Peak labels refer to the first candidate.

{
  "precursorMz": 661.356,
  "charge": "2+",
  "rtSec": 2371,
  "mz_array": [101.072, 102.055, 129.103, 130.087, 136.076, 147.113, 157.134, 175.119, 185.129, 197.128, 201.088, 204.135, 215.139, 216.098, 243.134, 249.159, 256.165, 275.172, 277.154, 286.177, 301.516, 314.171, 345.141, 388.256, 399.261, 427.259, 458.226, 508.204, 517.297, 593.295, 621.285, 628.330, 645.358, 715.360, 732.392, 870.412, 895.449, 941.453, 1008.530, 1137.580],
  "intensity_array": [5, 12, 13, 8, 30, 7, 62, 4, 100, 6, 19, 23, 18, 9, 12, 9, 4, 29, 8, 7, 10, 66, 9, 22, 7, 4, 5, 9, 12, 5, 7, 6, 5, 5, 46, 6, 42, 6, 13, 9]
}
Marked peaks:
147.113,y1 +K
204.135,y2 +G
275.172,y3 +A
388.256,y4 +L
517.297,y5 +E
645.358,y6 +Q
732.392,y7 +S
895.449,y8 +Y
1008.530,y9 +L
1137.580,y10 +E
185.129,b2 +LA
314.171,b3 +E
427.259,b4 +L
129.103,y1-H2O
130.087,y1-NH3
628.330,y6-NH3
715.360,y7-NH3
157.134,a2
286.177,a3
399.261,a4
201.088,int(AE)
215.139,int(EL-CO)
216.098,int(SQ)
243.134,int(EL)
249.159,int(LY-CO)
277.154,int(LY)
345.141,int(SQE)
458.226,int(SQEL)
508.204,int(YSQE)
101.072,imm Q
102.055,imm E
136.076,imm Y
Sequences that fit:
- LAELYSQELAGK, probability 99%
Mods: none
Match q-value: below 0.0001
Precursor neutral mass: 1320.697 Da

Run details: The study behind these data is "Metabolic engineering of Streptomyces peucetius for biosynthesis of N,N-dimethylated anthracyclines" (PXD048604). Biological source: Streptomyces peucetius subsp. caesius. Proteolysis was carried out with trypsin. Instrument: Q Exactive HF; fragmentation: HCD.